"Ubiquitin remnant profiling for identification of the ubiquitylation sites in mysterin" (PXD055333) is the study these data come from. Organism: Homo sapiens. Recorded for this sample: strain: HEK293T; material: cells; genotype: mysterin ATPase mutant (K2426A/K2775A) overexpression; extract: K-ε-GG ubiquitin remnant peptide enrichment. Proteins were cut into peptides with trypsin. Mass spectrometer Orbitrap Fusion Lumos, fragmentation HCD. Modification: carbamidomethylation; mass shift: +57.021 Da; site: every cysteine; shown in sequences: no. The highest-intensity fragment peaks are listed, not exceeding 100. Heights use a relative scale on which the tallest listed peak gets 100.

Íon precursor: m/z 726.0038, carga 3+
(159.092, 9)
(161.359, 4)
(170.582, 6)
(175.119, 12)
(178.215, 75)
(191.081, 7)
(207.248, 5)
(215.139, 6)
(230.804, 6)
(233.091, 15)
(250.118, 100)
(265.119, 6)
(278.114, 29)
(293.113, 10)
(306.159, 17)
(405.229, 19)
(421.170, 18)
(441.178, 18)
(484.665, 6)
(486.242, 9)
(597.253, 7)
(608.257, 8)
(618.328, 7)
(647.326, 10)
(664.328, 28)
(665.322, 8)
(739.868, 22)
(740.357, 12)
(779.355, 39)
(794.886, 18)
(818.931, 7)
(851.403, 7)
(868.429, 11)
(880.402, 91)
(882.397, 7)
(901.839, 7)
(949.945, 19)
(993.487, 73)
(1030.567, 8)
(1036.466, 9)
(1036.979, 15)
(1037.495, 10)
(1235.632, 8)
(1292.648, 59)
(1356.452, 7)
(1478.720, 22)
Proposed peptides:
* NYYEQWGK[+114.0429]LTDCVVMR (0.99)
Calculated mass: 2174.9877 Da | Explained intensity: 70% | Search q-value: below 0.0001 | Taxon: Homo sapiens | Neutral mass: 2174.990 Da | Order not fixed by the main ion series: N1-Y2, E4-Q5, C12-V13
Peaks accounted for:
mz,ion
175.119,y1 +R
306.159,y2 +M
405.229,y3 +V
664.328,y5 +CV
779.355,y6 +D
880.402,y7 +T
993.487,y8 +L
1235.632,y9 +K[+114.0429]
1292.648,y10 +G
1478.720,y11 +W
739.868,y11++
949.945,y14++ +YEQ
278.114,b2 +NY
441.178,b3 +Y
794.886,y12-H2O++
250.118,a2
215.139,int LT
265.119,int YE-CO
293.113,int YE
421.170,int YEQ
159.092,Imm-W